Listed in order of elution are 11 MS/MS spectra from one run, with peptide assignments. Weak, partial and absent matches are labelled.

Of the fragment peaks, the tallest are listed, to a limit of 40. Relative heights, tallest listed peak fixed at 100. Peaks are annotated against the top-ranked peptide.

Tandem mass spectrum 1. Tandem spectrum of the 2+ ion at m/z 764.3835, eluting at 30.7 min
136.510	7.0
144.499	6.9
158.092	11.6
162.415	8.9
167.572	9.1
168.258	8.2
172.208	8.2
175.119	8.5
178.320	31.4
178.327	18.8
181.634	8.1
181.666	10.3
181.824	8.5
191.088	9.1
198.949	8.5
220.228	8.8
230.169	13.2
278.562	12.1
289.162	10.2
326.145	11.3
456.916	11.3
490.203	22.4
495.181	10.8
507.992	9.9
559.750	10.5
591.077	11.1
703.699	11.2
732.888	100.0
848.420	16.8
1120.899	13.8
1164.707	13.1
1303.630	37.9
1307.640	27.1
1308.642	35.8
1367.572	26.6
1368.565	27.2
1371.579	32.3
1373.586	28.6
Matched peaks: no ion series assigned
Call: unassigned
Measured neutral mass: 1526.752 Da

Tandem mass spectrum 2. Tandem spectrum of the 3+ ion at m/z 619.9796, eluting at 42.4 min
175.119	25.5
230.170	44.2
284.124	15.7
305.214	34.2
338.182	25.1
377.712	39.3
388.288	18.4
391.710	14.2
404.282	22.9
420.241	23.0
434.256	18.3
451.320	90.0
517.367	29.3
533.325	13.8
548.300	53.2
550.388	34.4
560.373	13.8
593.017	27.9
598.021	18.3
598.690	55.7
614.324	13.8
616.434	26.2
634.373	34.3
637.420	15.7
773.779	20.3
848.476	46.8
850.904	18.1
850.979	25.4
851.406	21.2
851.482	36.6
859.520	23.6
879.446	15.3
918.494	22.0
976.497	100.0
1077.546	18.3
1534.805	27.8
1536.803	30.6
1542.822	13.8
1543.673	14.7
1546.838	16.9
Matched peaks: no ion series assigned
Call: no peptide assigned
Measured neutral mass: 1856.917 Da

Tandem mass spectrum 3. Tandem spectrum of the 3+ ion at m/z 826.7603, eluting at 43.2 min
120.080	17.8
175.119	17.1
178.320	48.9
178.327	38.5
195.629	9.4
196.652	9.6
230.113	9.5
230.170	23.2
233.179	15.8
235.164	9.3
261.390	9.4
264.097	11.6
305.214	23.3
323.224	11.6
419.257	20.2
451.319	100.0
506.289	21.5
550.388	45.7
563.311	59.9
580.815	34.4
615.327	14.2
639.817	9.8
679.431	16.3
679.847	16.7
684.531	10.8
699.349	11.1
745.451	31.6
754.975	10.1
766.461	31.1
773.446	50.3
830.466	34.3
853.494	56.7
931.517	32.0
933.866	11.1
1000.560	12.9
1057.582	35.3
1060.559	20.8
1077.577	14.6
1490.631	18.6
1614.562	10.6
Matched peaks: no ion series assigned
Call: unidentified
Measured neutral mass: 2477.259 Da

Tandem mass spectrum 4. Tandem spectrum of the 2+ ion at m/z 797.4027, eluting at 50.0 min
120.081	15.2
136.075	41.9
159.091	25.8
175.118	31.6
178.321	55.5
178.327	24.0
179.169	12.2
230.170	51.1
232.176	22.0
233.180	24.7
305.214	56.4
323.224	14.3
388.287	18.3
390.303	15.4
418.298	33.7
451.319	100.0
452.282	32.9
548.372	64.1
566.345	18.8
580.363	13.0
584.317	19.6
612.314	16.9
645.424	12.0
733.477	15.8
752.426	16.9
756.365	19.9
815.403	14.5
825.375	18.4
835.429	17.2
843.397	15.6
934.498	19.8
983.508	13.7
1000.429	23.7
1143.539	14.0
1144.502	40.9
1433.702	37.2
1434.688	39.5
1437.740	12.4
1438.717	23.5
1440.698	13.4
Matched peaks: no ion series assigned
Call: no peptide assigned
Measured neutral mass: 1592.791 Da
Some peaks fit a peptide that may have been co-isolated: [TMTpro]-FC[Carbamidomethyl]SGSWDK[TMTpro] (2+), giving y1+ 451.319, y2+ 566.345, b2+ 612.314, y3+ 752.426, b4+ 756.365, b5+ 843.397, y6+ 983.508, y7+ 1143.539, b7+ 1144.502

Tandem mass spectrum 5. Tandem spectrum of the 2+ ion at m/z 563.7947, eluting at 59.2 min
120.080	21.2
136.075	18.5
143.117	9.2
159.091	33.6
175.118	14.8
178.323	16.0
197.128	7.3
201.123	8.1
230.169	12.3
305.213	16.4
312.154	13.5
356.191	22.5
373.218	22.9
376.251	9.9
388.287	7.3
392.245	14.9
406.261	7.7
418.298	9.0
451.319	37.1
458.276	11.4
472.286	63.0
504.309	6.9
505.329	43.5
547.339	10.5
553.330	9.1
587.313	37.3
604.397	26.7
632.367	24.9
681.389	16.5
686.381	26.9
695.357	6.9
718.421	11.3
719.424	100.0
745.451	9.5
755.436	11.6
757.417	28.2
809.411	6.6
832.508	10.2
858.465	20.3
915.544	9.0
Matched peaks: no ion series assigned
Call: unidentified
Measured neutral mass: 1125.575 Da

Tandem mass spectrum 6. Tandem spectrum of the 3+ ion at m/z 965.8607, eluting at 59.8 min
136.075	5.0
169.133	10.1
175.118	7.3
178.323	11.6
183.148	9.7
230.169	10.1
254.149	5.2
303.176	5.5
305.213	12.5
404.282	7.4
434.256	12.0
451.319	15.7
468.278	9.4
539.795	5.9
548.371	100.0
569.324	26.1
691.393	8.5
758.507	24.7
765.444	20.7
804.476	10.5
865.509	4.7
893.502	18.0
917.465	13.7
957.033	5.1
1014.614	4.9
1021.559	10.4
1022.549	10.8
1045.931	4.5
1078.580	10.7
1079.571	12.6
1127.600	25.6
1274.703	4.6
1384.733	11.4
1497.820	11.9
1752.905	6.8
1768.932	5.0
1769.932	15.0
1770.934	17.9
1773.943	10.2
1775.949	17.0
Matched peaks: no ion series assigned
Call: none found
Measured neutral mass: 2894.560 Da

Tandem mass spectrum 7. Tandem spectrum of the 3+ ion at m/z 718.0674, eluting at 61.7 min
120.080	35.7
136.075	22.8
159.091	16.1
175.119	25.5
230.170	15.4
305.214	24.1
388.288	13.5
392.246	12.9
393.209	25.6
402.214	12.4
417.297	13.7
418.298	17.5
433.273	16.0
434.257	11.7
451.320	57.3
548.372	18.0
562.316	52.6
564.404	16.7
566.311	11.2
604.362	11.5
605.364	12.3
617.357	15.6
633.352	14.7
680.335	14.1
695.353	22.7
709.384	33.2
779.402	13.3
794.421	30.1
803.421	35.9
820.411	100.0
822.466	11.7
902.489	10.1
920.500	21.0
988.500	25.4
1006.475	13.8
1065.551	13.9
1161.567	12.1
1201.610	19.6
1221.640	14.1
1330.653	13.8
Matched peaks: no ion series assigned
Call: no confident match
Measured neutral mass: 2151.180 Da

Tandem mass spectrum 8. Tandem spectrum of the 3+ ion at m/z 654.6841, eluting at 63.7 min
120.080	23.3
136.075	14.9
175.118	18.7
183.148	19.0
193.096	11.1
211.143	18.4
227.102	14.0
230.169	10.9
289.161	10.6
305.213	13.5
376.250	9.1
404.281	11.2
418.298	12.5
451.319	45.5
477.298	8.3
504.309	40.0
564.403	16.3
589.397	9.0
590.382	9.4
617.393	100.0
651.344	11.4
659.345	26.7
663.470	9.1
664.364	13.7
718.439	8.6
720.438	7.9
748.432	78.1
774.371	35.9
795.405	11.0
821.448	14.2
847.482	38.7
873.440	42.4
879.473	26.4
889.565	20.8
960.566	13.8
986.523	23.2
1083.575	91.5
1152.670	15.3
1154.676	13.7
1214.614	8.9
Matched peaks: no ion series assigned
Call: not identified
Measured neutral mass: 1961.030 Da
Some peaks fit a peptide that may have been co-isolated: [TMTpro]-ATLQEILPEVLK[TMTpro] (3+), giving y1+ 451.319, b2+ 477.298, y2+ 564.403, b3+ 590.382, y3+ 663.470, b4+ 718.439, b5+ 847.482, y5+ 889.565, b6+ 960.566

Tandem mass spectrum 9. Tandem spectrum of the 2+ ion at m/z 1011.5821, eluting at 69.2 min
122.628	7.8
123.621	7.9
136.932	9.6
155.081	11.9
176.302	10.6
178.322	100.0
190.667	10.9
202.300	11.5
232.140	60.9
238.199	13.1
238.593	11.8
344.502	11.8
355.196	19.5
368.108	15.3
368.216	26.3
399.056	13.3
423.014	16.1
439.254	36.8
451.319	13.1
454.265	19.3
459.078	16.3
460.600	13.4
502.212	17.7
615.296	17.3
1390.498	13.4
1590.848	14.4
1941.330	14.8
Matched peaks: no ion series assigned
Call: no confident match
Measured neutral mass: 2021.150 Da

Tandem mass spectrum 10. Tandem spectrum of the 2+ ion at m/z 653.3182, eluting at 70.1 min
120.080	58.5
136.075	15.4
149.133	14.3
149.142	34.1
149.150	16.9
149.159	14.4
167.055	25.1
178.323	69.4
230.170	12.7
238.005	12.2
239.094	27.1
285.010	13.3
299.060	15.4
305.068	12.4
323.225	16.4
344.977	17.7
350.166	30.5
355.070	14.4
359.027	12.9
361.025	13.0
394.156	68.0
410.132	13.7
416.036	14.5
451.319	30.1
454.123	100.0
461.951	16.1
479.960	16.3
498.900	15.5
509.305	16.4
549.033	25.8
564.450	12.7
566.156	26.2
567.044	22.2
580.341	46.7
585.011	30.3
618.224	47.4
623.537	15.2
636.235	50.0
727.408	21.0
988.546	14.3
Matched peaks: no ion series assigned
Call: unidentified
Measured neutral mass: 1304.622 Da

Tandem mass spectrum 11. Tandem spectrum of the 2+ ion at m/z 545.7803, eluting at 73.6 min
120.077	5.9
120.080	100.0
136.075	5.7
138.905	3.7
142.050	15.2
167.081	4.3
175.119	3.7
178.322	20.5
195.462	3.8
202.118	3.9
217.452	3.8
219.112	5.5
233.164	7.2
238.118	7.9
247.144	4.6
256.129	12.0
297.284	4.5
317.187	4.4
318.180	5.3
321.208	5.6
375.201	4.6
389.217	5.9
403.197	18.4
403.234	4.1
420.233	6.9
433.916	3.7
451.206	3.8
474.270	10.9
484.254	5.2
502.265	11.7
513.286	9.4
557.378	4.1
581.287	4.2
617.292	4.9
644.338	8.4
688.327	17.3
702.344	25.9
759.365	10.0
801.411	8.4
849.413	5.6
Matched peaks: no ion series assigned
Call: unidentified
Measured neutral mass: 1089.546 Da

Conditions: Source species: Homo sapiens. The study tests whether the multi-kinase inhibitor Regorafenib acts through DHODH inhibition in neuroblastoma. Proteomes of SK-N-BE(2)C cells treated with Regorafenib or DMSO were compared with DHODH shRNA knockdown and LacZ control cells, three biological replicates each. All samples were multiplexed in one TMTpro 18-plex set and fractionated. Recorded for this sample: strain: SK-N-BE(2)C; material: cells; medium: DMEM with 10% fetal bovine serum; mixed conditions: Regorafenib vs DMSO vehicle, DHODH shRNA knockdown vs LacZ control; fraction: fraction 7. The digestion used trypsin. Instrument and fragmentation method: Orbitrap Fusion Lumos, HCD.